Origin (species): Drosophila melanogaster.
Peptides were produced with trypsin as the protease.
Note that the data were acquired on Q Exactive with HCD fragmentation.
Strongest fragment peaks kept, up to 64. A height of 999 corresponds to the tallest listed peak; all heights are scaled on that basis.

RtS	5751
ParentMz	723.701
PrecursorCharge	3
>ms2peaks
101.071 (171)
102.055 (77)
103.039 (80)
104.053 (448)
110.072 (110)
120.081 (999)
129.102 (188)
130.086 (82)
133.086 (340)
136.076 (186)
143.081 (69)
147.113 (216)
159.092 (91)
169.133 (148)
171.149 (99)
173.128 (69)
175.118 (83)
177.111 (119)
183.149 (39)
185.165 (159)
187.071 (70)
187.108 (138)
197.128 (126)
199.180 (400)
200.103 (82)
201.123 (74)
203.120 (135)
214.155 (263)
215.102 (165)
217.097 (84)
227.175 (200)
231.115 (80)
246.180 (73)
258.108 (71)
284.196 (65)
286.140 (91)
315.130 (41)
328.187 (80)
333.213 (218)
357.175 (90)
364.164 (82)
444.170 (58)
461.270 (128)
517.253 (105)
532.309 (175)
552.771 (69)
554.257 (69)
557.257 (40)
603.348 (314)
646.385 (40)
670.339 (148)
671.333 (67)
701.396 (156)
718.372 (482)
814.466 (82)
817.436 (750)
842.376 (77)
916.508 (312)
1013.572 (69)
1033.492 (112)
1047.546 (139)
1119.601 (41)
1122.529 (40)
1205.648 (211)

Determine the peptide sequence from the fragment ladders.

The 3+ precursor at m/z 723.701 corresponds to a neutral mass of 2168.081 Da.

In the y series, reading runs from the C-terminus and begins at water plus a proton (19.018):
y1 147.113: +128.095 = K
y2 246.180: +99.067 = V
y3 333.213: +87.033 = S
y4 461.270: +128.057 = Q
y5 532.309: +71.039 = A
y6 603.348: +71.039 = A
y7 718.372: +115.024 = D
y8 817.436: +99.064 = V
y9 916.508: +99.072 = V
y10 1047.546: +131.038 = M
From the final y ion to the whole peptide (MH+): 1121.54 = a gap, left open

Beginning at a proton (1.007), read the b ions from the N-terminus:
b2 227.175: +226.168 = tentatively L/I + L/I
b3 284.196: +57.021 = G
b ion 670.339: +386.143 = a gap, left open

Joining the ladders at b 670.339 and y 1047.546: 452.21 = a gap, left open

Partial sequence: [226.168]G[386.143][452.21]MVVDAAQSVK.

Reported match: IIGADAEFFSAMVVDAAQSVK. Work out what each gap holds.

- II: calculated 226.168, observed 226.168
- ADAE: calculated 386.144, observed 386.143
- FFSA: calculated 452.206, observed 452.21
Peptide mass: 2168.082 Da (calculated).

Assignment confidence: confident, 99%
Labelled peaks: [(101.071, "Q immonium"), (102.055, "E immonium"), (104.053, "M immonium"), (120.081, "F immonium"), (129.102, "y1-H2O"), (130.086, "y1-NH3"), (143.081, "int(AA)"), (147.113, "y1"), (187.071, "int(AD)"), (187.108, "int(SV)"), (199.180, "a2"), (200.103, "int(AQ)"), (203.120, "int(MV-CO)"), (215.102, "int(VD)"), (227.175, "b2"), (231.115, "int(MV)"), (246.180, "y2"), (258.108, "int(ADA)"), (284.196, "b3"), (286.140, "int(VDA)"), (315.130, "int(GADA)"), (333.213, "y3"), (357.175, "int(IGAD)"), (461.270, "y4"), (532.309, "y5"), (603.348, "y6"), (670.339, "b7"), (718.372, "y7"), (817.436, "y8"), (916.508, "y9"), (1033.492, "b10-H2O"), (1047.546, "y10")]